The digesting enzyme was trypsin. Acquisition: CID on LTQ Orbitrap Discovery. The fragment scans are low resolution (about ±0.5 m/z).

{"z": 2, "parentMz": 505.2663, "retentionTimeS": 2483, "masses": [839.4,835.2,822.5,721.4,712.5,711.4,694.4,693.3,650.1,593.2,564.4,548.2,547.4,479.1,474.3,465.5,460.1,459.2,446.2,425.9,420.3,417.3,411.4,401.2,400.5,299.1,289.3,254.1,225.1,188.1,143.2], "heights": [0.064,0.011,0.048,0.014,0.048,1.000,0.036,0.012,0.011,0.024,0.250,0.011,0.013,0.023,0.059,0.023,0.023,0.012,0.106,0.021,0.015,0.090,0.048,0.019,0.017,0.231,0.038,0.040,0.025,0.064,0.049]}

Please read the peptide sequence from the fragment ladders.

The 2+ precursor at m/z 505.2663 corresponds to a neutral mass of 1008.518 Da.

y series, C-terminal residue first, counted from water plus a proton (19.018):
y2 289.3: +270.3 = a mass that would fit N + R
y3 417.3: +128.0 = K/Q
y4 564.4: +147.1 = F
y5 711.4: +147.0 = F
y6 839.4: +128.0 = K/Q
Delta (MH+ - last y): 170.1 = L/I with the terminal +57.02

b ladder from the N-terminus, baseline proton = 1.007:
b(n) 299.1: +298.1 = a gap, not read here
b(n) 446.2: +147.1 = F
b(n) 593.2: +147.0 = F
b(n) 721.4: +128.2 = K/Q
What remains between the final b ion and the whole peptide (MH+, less water)? 270.1 = a mass that would fit N + R

Combined: [Carbamidomethyl]-L(K/Q)FF(K/Q)[gap 270.3]. These steps give only the mass of each gap. Read L as L or I.

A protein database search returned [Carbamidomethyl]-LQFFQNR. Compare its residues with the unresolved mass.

270.3: NR, 270.144 by calculation
Total: 1008.514 Da calculated, 1008.518 Da from the precursor.

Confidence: probable, 85%
Explained peaks: 143.2 a1, 289.3 y2, 299.1 b2, 417.3 y3, 446.2 b3, 564.4 y4, 593.2 b4, 694.4 y5-NH3, 711.4 y5, 712.5 y5+i, 721.4 b5, 822.5 y6-NH3, 839.4 y6